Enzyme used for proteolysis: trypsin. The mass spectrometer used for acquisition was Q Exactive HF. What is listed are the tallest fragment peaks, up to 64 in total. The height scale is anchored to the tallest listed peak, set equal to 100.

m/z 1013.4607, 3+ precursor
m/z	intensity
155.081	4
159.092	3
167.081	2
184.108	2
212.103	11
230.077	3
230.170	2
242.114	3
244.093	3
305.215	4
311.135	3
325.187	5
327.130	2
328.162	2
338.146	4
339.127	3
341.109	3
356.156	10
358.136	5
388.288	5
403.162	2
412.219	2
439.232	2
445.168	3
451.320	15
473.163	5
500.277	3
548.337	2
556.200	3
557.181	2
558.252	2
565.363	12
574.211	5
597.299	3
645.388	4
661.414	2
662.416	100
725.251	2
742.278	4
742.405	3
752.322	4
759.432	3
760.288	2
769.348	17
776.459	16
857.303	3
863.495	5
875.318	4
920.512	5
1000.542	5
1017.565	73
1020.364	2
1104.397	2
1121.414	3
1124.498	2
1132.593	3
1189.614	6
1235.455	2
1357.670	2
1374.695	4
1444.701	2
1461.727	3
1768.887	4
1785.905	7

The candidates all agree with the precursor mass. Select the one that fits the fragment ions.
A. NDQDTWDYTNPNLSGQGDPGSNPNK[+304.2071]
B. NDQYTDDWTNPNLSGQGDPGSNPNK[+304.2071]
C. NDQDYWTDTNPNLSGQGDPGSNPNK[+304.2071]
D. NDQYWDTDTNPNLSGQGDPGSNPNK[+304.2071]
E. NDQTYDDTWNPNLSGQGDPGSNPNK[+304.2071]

A, i.e. NDQDTWDYTNPNLSGQGDPGSNPNK[+304.2071].

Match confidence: 99%
Assigned peaks: 155.081: int(PG), 159.092: immonium W, 184.108: int(NP-28), 212.103: int(NP), 230.077: b2, 242.114: int(PGS), 244.093: int(DQ), 305.215: tag ion, 325.187: int(PNL), 327.130: int(GDPG), 341.109: b3-17, 356.156: int(PGSN), 358.136: b3, 403.162: int(DTW), 412.219: int(PNLS), 439.232: int(NPNL), 445.168: a4, 451.320: y1, 473.163: b4, 500.277: y7-18^2, 548.337: y2-17, 556.200: b5-18, 557.181: b5-17, 565.363: y2, 574.211: b5, 597.299: int(PNLSGQ), 645.388: y3-17, 662.416: y3, 742.278: b6-18, 759.432: y4-17, 760.288: b6, 776.459: y4, 857.303: b7-18, 863.495: y5, 875.318: b7, 920.512: y6, 1000.542: y7-17, 1017.565: y7, 1020.364: b8-18, 1121.414: b9-18, 1132.593: y8, 1189.614: y9, 1235.455: b10-18, 1357.670: y11-17, 1374.695: y11, 1444.701: y12-17, 1461.727: y12, 1768.887: y15-17, 1785.905: y15